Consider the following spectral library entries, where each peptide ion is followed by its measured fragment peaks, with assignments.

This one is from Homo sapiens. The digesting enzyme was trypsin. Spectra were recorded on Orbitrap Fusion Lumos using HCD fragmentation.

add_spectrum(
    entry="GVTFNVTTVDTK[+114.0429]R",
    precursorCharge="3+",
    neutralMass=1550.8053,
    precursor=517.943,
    mass=np.array([147.11,149.04,157.10,167.06,173.13,175.12,178.21,178.23,183.15,186.12,201.12,203.10,214.12,221.13,231.10,244.17,249.12,258.14,262.12,281.05,297.16,299.06,315.16,325.19,344.18,344.98,359.03,361.19,363.17,363.71,366.70,372.19,400.73,415.04,441.23,441.29,462.23,465.25,483.26,485.27,516.28,552.33,570.36,580.30,598.36,629.36,630.36,633.33,635.35,648.36,698.36,705.85,706.33,715.37,726.42,732.40,828.45,833.45,839.50,886.54,934.50,1033.57,1034.55,1147.61]),
    height=np.array([101,200,219,69,66,68,359,102,106,147,78,167,130,384,262,191,111,132,212,320,68,758,57,111,56,96,107,57,243,461,60,92,162,348,62,58,185,94,113,189,165,177,79,65,70,142,70,780,56,62,59,87,89,131,999,475,131,570,66,143,998,198,104,245]),
    label=["","","b2","","","y1","","","","","","","","","","","","b3","","","internal NVT-H2O","","internal NVT","","","","","","internal TFN","","y5^2+","","","","","","internal VTFN","","","","","","","","","","","y4","","","y11^2+","","","","","y5","","y6","","","y7","y8","","y9"]
)
ID confidence: 99%

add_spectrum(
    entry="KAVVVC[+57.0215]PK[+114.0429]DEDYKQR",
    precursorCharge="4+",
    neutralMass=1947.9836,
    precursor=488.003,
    mass=np.array([175.12,178.22,179.11,209.01,226.66,290.08,297.67,303.18,398.28,431.27,431.54,431.88,466.78,471.79,476.96,478.46,483.46,483.63,497.35,556.28,559.73,594.34,632.40,646.82,647.32,699.30,838.41,953.42,1479.47,1590.82,1799.47]),
    height=np.array([159,772,105,101,95,99,412,323,287,234,117,172,229,138,175,162,184,162,425,170,145,200,243,975,999,135,148,157,124,146,125]),
    label=["y1","","","","","","y4^2+","y2","b4","y3","y9^3+","","","","","","","","b5","","","y4","","y9^2+","y9^2+ isotope","internal PK[+114.0429]DED","y6","y7","","",""]
)
ID confidence: 99%